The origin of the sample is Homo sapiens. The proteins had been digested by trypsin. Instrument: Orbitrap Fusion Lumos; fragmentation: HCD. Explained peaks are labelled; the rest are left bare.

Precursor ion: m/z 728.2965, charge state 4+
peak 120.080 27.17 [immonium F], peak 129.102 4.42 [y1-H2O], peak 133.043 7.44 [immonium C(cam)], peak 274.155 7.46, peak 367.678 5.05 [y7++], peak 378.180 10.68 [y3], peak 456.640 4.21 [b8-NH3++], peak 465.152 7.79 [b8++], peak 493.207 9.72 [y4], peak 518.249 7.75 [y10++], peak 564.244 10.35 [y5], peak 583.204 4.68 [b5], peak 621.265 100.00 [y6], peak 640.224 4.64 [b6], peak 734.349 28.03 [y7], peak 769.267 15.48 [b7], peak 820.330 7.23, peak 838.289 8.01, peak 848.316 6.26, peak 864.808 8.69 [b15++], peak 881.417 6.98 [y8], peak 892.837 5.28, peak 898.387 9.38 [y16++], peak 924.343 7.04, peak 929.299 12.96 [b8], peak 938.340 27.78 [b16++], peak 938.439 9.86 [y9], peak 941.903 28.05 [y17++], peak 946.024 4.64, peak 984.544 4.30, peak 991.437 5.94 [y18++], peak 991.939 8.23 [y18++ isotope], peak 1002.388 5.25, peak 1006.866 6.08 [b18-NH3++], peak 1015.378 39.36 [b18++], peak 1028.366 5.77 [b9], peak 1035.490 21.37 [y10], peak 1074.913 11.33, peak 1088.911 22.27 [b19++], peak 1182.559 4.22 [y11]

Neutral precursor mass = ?
2909.157 Da; that is (m/z − 1.00728) times 4.

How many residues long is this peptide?
Residue count: 26.

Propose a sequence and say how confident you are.
NC[+57.0215]HGNGEC[+57.0215]VSGVC[+57.0215]HC[+57.0215]FPGFLGADC[+57.0215]AK
Estimated confidence: 99%

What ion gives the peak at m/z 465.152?
What appears at m/z 465.152 is b8++, namely the first 8 residues (NCHGNGEC), charge 2+.

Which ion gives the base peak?
The peak at m/z 621.265 is the ion y6, which here means the last 6 residues (GADCAK), charge 1+.

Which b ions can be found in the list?
b5, b6, b7, b8, b9, b15, b16, b18 and b19.